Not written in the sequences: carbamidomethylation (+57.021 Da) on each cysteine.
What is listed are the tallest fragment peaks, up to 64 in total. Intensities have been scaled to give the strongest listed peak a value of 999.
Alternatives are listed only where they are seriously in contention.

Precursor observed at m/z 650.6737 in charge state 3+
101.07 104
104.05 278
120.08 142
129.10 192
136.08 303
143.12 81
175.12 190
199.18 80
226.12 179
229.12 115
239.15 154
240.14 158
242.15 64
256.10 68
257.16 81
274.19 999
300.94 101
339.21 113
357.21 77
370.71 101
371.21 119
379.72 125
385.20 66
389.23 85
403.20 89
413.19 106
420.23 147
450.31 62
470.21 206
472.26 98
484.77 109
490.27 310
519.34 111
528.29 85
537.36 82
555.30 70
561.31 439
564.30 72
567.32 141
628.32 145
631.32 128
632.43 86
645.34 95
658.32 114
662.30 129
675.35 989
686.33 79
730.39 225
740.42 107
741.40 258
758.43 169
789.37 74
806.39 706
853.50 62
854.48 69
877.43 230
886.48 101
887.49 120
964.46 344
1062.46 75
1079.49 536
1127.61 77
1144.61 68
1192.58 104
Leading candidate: QKYPQLLDSAMNATDVR
Probability: 99%
Elemental formula: C83H136N24O28S
Calculated monoisotopic mass: 1948.9677 Da
Intensity explained: 78%
Bond coverage: 13 of 16
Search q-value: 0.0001
Protein match: Endolytic murein transglycosylase (mltG, A0A7Z8CXL3)
Stretches of unproven order: Q1-K2, P4-Q5, T14-D15
Peak annotations: {"101.07": "a1", "104.05": "immonium M", "120.08": "b2-H2O++", "136.08": "immonium Y", "175.12": "y1", "226.12": "int. PQ", "229.12": "int. LD", "239.15": "b2-H2O", "240.14": "b2-NH3", "242.15": "int. QL", "257.16": "b2", "274.19": "y2", "339.21": "int. PQL", "370.71": "b6-H2O++", "371.21": "y3-H2O", "379.72": "b6++", "403.20": "b3-NH3", "420.23": "b3", "484.77": "b8-H2O++", "490.27": "y4", "528.29": "b9-H2O++", "561.31": "y5", "564.30": "b10-NH3++", "567.32": "int. PQLLD", "628.32": "b5-NH3", "645.34": "b5", "658.32": "y6-NH3", "675.35": "y6", "740.42": "b6-H2O", "741.40": "b6-NH3", "758.43": "b6", "789.37": "y7-NH3", "806.39": "y7", "853.50": "b7-H2O", "854.48": "b7-NH3", "877.43": "y8", "964.46": "y9", "1062.46": "y10-NH3", "1079.49": "y10", "1144.61": "b10", "1192.58": "y11"}

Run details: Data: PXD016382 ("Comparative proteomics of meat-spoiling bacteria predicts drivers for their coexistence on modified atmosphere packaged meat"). The sample: material: bacterial cells; medium: meat simulation medium; time: exponential growth phase. Protease for the digest: trypsin. Mass spectrometer: Q Exactive HF-X. Fragmentation method: HCD.